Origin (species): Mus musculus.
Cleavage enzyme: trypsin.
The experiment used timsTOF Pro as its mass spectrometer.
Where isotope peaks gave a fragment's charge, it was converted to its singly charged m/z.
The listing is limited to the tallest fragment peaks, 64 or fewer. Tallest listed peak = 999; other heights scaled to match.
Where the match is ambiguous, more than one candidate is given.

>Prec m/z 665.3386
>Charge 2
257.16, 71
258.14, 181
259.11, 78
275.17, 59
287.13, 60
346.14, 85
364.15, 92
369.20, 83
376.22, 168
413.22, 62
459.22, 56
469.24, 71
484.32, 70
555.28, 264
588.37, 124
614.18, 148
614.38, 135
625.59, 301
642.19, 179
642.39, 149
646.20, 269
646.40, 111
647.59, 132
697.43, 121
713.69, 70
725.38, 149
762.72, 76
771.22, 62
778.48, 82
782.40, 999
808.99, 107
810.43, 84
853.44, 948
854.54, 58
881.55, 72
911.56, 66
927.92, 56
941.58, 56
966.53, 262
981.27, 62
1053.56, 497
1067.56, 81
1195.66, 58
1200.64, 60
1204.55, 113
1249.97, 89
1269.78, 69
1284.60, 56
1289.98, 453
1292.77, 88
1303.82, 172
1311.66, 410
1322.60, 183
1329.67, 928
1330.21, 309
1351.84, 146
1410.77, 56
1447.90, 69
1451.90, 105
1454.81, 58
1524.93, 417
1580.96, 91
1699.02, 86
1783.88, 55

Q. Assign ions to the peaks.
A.
- 259.11: b2-H2O
- 346.14: b3-H2O
- 364.15: b3
- 369.20: y3
- 459.22: b4-H2O
- 555.28: y4
- 725.38: y6
- 782.40: y7
- 853.44: y8
- 966.53: y9
- 1053.56: y10
- 1200.64: y11
- 1329.67: parent

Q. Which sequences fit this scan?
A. EFSLAGGIWHGR
Match probability: 99%

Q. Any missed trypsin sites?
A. No, none.

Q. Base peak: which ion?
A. It is y7 at m/z 782.40: the last 7 residues (GGIWHGR), charge 1+.